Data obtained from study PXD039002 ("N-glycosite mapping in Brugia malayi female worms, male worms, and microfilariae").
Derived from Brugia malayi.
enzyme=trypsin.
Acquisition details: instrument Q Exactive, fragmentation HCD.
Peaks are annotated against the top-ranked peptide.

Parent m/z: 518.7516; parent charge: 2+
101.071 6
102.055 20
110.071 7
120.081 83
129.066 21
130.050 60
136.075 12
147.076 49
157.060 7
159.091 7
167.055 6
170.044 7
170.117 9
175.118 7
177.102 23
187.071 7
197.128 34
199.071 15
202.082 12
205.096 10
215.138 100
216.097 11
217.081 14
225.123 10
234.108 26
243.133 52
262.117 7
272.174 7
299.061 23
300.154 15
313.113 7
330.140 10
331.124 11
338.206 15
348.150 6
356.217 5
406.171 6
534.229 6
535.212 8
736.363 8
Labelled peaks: 147.076 (y1+), 234.108 (y2+), 348.150 (y3+), 243.133 (b2+), 356.217 (b3+), 129.066 (y1-H2O+), 130.050 (y1-NH3+), 216.097 (y2-H2O+), 217.081 (y2-NH3+), 330.140 (y3-H2O+), 331.124 (y3-NH3+), 534.229 (y5-H2O+), 535.212 (y5-NH3+), 225.123 (b2-H2O+), 338.206 (b3-H2O+), 102.055 (a1+), 215.138 (a2+), 177.102 (internal GF-CO), 187.071 (internal EG), 202.082 (internal NS), 205.096 (internal GF), 262.117 (internal FN), 300.154 (internal LEG), 406.171 (internal GFNS), 101.071 (Q immonium), 120.081 (F immonium)
Candidate: EILEGFNSQ
ID confidence: 0.99
Theoretical neutral mass: 1035.4873 Da; Error: +1.3 ppm; Explained intensity: 79%; Backbone bonds with an ion: 5 of 8